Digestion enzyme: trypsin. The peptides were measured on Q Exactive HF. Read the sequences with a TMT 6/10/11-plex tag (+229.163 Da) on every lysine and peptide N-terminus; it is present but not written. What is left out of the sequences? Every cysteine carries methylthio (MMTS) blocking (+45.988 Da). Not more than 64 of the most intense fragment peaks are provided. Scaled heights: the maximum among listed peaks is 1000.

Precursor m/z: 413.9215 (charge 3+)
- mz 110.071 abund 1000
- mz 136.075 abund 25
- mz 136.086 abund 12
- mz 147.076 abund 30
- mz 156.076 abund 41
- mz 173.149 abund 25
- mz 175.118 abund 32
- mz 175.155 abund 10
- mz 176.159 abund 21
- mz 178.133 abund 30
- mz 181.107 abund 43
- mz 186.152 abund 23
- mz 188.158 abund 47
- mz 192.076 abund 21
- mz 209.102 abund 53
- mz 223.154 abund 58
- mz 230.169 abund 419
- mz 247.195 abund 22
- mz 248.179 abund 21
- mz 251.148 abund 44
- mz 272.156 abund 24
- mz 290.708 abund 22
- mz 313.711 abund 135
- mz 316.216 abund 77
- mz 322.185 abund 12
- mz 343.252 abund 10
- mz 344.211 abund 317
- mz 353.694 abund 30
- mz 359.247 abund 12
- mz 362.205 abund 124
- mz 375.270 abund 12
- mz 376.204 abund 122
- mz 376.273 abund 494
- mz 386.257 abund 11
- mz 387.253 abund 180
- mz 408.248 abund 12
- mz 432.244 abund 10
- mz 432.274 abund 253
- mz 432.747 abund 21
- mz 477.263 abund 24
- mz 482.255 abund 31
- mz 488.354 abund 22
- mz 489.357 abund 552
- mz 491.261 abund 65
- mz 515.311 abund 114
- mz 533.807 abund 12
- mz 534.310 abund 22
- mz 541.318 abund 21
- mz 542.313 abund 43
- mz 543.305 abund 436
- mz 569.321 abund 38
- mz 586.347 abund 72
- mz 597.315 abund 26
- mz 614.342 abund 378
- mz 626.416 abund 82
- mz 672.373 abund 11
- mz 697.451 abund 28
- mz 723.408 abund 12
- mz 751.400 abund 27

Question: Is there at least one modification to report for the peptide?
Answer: None.

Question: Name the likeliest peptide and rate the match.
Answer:
  NAQAHLK | 0.99

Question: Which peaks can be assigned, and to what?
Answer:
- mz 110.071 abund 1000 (immonium H)
- mz 136.075 abund 25 (n/a)
- mz 136.086 abund 12 (n/a)
- mz 147.076 abund 30 (n/a)
- mz 156.076 abund 41 (n/a)
- mz 173.149 abund 25 (n/a)
- mz 175.118 abund 32 (n/a)
- mz 175.155 abund 10 (n/a)
- mz 176.159 abund 21 (n/a)
- mz 178.133 abund 30 (n/a)
- mz 181.107 abund 43 (internal-AH-CO)
- mz 186.152 abund 23 (n/a)
- mz 188.158 abund 47 (n/a)
- mz 192.076 abund 21 (n/a)
- mz 209.102 abund 53 (internal-AH)
- mz 223.154 abund 58 (internal-HL-CO)
- mz 230.169 abund 419 (tag ion)
- mz 247.195 abund 22 (n/a)
- mz 248.179 abund 21 (n/a)
- mz 251.148 abund 44 (internal-HL)
- mz 272.156 abund 24 (n/a)
- mz 290.708 abund 22 (n/a)
- mz 313.711 abund 135 (y3^2)
- mz 316.216 abund 77 (a1)
- mz 322.185 abund 12 (internal-AHL)
- mz 343.252 abund 10 (n/a)
- mz 344.211 abund 317 (b1)
- mz 353.694 abund 30 (n/a)
- mz 359.247 abund 12 (y1-NH3)
- mz 362.205 abund 124 (n/a)
- mz 375.270 abund 12 (n/a)
- mz 376.204 abund 122 (b5^2)
- mz 376.273 abund 494 (y1)
- mz 386.257 abund 11 (n/a)
- mz 387.253 abund 180 (a2)
- mz 408.248 abund 12 (p-NH3^3)
- mz 432.244 abund 10 (n/a)
- mz 432.274 abund 253 (n/a)
- mz 432.747 abund 21 (b6^2)
- mz 477.263 abund 24 (n/a)
- mz 482.255 abund 31 (n/a)
- mz 488.354 abund 22 (n/a)
- mz 489.357 abund 552 (y2)
- mz 491.261 abund 65 (n/a)
- mz 515.311 abund 114 (a3)
- mz 533.807 abund 12 (n/a)
- mz 534.310 abund 22 (n/a)
- mz 541.318 abund 21 (n/a)
- mz 542.313 abund 43 (n/a)
- mz 543.305 abund 436 (b3)
- mz 569.321 abund 38 (n/a)
- mz 586.347 abund 72 (a4)
- mz 597.315 abund 26 (b4-NH3)
- mz 614.342 abund 378 (b4)
- mz 626.416 abund 82 (y3)
- mz 672.373 abund 11 (n/a)
- mz 697.451 abund 28 (y4)
- mz 723.408 abund 12 (a5)
- mz 751.400 abund 27 (b5)